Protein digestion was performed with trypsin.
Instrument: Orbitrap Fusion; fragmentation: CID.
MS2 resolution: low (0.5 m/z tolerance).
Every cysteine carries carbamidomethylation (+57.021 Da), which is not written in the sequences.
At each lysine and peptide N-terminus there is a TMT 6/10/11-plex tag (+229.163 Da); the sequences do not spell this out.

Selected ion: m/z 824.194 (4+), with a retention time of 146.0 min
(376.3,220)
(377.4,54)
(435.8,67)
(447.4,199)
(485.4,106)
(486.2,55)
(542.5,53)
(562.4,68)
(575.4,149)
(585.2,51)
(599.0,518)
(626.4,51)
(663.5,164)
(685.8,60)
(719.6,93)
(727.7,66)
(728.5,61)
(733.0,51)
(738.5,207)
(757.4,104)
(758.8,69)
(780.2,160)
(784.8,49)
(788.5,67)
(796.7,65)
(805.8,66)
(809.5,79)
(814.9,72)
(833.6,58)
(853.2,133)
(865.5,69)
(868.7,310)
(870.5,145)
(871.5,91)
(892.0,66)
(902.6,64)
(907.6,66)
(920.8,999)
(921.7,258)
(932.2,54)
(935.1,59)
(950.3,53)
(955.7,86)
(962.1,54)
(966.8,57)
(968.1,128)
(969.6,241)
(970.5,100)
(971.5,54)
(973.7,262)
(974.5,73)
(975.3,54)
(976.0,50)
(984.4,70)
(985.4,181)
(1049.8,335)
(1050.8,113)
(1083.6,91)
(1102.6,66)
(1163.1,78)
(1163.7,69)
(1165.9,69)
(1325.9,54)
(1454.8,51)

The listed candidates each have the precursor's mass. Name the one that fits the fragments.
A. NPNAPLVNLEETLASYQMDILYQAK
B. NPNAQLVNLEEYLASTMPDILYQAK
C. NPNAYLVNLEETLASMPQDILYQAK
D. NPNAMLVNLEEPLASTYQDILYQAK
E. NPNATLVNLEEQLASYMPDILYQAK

D.

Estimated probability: 99%
Annotation: y1 +K (376.3), y2 +A (447.4), y3 +Q (575.4), y4 +Y (738.5), y11^2+ (780.2), y14^2+ +PLA (920.8), y15^2+ +E (985.4), y16^2+ +E (1049.8), y18^2+ +NL (1163.1), b4 (626.4), b5 +M (757.4), b6 +L (870.5), b7 +V (969.6), b7^2+ (485.4), b8 +N (1083.6), b9^2+ +L (599.0), b10^2+ +E (663.5), b14^2+ (868.7), y1 M+1 (377.4), b6 M+1 (871.5), b7 M+1 (970.5)